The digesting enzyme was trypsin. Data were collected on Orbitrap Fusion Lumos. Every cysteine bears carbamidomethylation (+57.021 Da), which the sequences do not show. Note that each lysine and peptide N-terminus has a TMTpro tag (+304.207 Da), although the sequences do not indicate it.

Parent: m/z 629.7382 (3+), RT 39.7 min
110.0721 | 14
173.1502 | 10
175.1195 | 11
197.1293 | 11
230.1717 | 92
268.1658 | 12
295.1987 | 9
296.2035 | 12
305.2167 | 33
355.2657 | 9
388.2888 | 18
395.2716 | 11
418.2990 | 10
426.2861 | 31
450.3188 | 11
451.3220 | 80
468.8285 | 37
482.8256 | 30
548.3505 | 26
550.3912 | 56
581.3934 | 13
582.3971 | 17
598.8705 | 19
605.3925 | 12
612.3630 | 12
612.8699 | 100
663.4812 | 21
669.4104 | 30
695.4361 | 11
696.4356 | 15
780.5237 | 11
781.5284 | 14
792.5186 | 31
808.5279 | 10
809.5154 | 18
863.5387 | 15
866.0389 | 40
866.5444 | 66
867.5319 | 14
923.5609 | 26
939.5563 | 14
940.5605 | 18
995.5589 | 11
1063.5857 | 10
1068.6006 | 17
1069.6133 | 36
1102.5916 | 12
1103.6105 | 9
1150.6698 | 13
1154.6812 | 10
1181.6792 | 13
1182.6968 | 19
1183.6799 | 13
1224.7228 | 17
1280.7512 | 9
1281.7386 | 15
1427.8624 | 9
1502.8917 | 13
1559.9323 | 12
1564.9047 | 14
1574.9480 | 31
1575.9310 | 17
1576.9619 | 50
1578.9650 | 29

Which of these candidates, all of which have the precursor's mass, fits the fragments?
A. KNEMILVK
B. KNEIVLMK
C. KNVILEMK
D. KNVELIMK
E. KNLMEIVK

Chosen: E (KNLMEIVK).

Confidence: very high, 99%
Peak annotations:
612.87,b5++
451.32,y1
550.39,y2
305.22,tag ion
792.52,y4
426.29,b2++
669.41,b6++
482.83,b3++
923.56,y5
548.35,b4++
663.48,y3
1224.72,b5